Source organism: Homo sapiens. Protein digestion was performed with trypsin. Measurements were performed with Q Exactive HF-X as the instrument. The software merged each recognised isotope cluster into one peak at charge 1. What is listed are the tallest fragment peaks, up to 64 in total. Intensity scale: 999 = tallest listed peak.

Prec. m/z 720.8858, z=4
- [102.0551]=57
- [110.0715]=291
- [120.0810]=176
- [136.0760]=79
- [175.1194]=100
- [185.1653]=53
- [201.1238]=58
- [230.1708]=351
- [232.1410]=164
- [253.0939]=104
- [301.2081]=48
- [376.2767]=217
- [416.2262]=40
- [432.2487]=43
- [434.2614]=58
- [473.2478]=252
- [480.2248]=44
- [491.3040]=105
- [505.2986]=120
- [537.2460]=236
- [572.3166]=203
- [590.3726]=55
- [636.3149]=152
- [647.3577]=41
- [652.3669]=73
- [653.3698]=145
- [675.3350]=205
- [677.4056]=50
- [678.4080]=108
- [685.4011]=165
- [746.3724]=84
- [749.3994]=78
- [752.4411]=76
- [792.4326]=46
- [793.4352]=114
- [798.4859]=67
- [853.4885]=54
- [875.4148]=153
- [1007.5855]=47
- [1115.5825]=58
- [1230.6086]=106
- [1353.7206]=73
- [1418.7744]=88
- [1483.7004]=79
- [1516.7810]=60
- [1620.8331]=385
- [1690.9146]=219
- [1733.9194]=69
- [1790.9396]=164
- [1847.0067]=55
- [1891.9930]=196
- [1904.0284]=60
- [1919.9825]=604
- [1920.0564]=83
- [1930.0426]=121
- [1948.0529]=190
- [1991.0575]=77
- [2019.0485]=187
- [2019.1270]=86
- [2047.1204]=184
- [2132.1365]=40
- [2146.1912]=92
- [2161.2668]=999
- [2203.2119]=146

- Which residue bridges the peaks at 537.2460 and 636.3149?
  Observed difference: 99.0689. Matching residue: valine (V). Residue mass: 99.0684.

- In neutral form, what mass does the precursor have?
  Using (m/z − 1.00728) × 4, the mass is 2879.514 Da.

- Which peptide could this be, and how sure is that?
  1) (+229.16)-AMQDAEVSK(+229.16)SDIGEVILVGGM(+15.99)TR (0.99)

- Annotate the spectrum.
  175.1194,y1
480.2248,y4
537.2460,y5
636.3149,y6
749.3994,y7
301.2081,b1
432.2487,b2
675.3350,b4
746.3724,b5
875.4148,b6
1418.7744,b9
1620.8331,b11
1733.9194,b12
1790.9396,b13
1919.9825,b14
2019.0485,b15
2132.1365,b16
1353.7206,b22^2
416.2262,y4-CH4SO
473.2478,y5-CH4SO
572.3166,y6-CH4SO
685.4011,y7-CH4SO
798.4859,y8-CH4SO
1891.9930,a14
1991.0575,a15
647.3577,int SK(+229.16)SD
102.0551,imm(E)
230.1708,intact tag